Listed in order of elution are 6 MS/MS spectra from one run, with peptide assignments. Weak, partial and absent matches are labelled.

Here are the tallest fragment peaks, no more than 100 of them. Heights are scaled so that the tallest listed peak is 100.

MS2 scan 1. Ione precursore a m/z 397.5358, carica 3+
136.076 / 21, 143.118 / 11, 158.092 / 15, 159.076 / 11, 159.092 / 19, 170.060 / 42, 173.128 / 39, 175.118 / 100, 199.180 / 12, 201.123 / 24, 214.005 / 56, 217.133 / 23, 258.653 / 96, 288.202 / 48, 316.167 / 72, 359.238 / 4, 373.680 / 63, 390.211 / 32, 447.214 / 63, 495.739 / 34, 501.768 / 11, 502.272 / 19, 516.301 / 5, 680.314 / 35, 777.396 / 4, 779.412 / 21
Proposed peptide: ISPFDN[+0.9840]QGRR
Posterior probability: 0.95
Theoretical neutral mass: 1189.5840 Da; Share of listed intensity explained: 58%; Precursor neutral mass: 1189.586 Da
Matched peaks: 175.118 -> y1, 516.301 -> y4, 258.653 -> y4++, 316.167 -> y5++, 373.680 -> y6++, 447.214 -> y7++, 495.739 -> y8++, 201.123 -> b2, 158.092 -> y1-NH3, 173.128 -> a2

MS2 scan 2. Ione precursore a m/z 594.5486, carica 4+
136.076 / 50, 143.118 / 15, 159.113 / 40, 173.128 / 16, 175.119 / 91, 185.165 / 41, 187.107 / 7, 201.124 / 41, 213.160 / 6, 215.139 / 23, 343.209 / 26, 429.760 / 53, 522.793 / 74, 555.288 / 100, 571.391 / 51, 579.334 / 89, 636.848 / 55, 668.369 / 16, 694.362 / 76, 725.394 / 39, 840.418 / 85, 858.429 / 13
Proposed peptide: SVRPDLGDM[+15.9949]DDLADLTAELRR via the M+1 peak
Posterior probability: 0.99
Theoretical neutral mass: 2373.1594 Da; Share of listed intensity explained: 77%; Precursor neutral mass: 2374.165 Da (M+1 peak)
Matched peaks: 175.119 -> y1, 429.760 -> y7++, 522.793 -> y9++, 579.334 -> y10++, 636.848 -> y11++, 694.362 -> y12++, 187.107 -> b2, 343.209 -> b3, 555.288 -> b5, 668.369 -> b6, 725.394 -> b7, 840.418 -> b8, 159.113 -> a2, 215.139 -> internal-LT

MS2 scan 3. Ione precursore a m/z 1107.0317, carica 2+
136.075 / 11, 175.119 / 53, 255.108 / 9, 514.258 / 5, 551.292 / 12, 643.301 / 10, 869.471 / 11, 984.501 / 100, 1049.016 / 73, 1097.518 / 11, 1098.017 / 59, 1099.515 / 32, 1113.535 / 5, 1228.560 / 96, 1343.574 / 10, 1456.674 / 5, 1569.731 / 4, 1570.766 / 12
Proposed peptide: DRIEELIDEGSFQETGAFR via the M+1 peak
Posterior probability: 0.99
Theoretical neutral mass: 2211.0444 Da; Share of listed intensity explained: 96%; Precursor neutral mass: 2212.049 Da (M+1 peak)
Matched peaks: 175.119 -> y1, 551.292 -> y5, 1099.515 -> y10, 1228.560 -> y11, 1343.574 -> y12, 1456.674 -> y13, 1569.731 -> y14, 1049.016 -> y18++, 514.258 -> b4, 643.301 -> b5, 869.471 -> b7, 984.501 -> b8, 1113.535 -> b9, 255.108 -> b2-NH3, 1097.518 -> precursor-H2O++, 1098.017 -> precursor-NH3++

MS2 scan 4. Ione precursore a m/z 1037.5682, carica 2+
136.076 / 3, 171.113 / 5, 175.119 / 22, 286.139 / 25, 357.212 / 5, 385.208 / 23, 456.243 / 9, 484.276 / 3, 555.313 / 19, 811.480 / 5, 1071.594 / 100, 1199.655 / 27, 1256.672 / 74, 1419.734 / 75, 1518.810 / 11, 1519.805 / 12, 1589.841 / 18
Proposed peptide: GLDVVAVYGGAPYGPQIGALR via the M+1 peak
Posterior probability: 0.99
Theoretical neutral mass: 2072.1055 Da; Share of listed intensity explained: 98%; Precursor neutral mass: 2073.122 Da (M+1 peak)
Matched peaks: 175.119 -> y1, 811.480 -> y8, 1071.594 -> y10, 1199.655 -> y12, 1256.672 -> y13, 1419.734 -> y14, 1518.810 -> y15, 1589.841 -> y16, 171.113 -> b2, 286.139 -> b3, 385.208 -> b4, 484.276 -> b5, 555.313 -> b6, 357.212 -> a4, 136.076 -> imm(Y), 1519.805 -> y15 isotope

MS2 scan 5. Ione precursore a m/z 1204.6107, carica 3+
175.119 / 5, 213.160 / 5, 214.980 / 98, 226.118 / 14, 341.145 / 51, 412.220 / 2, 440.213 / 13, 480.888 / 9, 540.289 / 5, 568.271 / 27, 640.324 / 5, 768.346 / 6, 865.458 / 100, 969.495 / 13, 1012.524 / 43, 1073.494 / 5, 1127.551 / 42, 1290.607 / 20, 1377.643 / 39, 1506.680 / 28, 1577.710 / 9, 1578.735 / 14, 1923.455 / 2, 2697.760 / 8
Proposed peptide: VLTDPVDTGAVTIALPQDVQAESYDFPVEFFAR via the M+1 peak
Posterior probability: 0.70
Other contenders: VLTDPVDTGAVTIALPQ[+0.9840]DVQAESYDFPVEFFAR 0.10; VLTDPVDTGAVTIALPQDVQ[+0.9840]AESYDFPVEFFAR 0.10
The 1 Da shift has two readings: isotope or deamidation.
Precursor neutral mass: 3610.810 Da (M+1 peak)
Matched peaks under the best match: 175.119 -> y1, 540.289 -> y4, 865.458 -> y7, 1012.524 -> y8, 1127.551 -> y9, 1290.607 -> y10, 1377.643 -> y11, 1506.680 -> y12, 1577.710 -> y13, 213.160 -> b2, 969.495 -> b10, 226.118 -> internal-PQ, 341.145 -> internal-PQD, 440.213 -> internal-PQDV, 568.271 -> internal-PQDVQ

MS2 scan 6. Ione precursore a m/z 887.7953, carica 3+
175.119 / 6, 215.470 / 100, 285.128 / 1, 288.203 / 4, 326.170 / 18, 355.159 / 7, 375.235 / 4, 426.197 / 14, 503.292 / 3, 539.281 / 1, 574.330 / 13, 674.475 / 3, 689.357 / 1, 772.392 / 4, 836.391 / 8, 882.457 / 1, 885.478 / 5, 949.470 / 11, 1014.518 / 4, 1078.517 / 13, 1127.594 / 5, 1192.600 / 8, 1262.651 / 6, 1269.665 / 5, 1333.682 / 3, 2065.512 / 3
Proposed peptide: EATAALPDLVAAGFAAIELM[+15.9949]DAQSLR via the M+1 peak
Posterior probability: 0.90
Theoretical neutral mass: 2659.3527 Da; Share of listed intensity explained: 49%; Precursor neutral mass: 2660.364 Da (M+1 peak)
Matched peaks: 175.119 -> y1, 288.203 -> y2, 375.235 -> y3, 503.292 -> y4, 574.330 -> y5, 689.357 -> y6, 836.391 -> y7, 949.470 -> y8, 1078.517 -> y9, 1333.682 -> y12, 882.457 -> b9, 772.392 -> y7-CH4SO, 885.478 -> y8-CH4SO, 1014.518 -> y9-CH4SO, 355.159 -> b4-H2O, 426.197 -> b5-H2O, 539.281 -> b6-H2O, 326.170 -> internal-LPD

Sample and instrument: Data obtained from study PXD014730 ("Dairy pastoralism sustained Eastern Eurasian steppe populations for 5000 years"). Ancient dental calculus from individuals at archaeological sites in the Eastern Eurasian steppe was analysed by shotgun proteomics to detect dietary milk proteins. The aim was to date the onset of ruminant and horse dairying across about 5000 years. Dental calculus demineralized, proteins extracted with a modified SP3 protocol, digested and analysed by LC-MS/MS on a Thermo Q Exactive. Sample conditions: organism: Homo sapiens (ancient); material: dental calculus; extract: demineralized, SP3 protein extraction. Protease: trypsin. The peptides were measured on Q Exactive.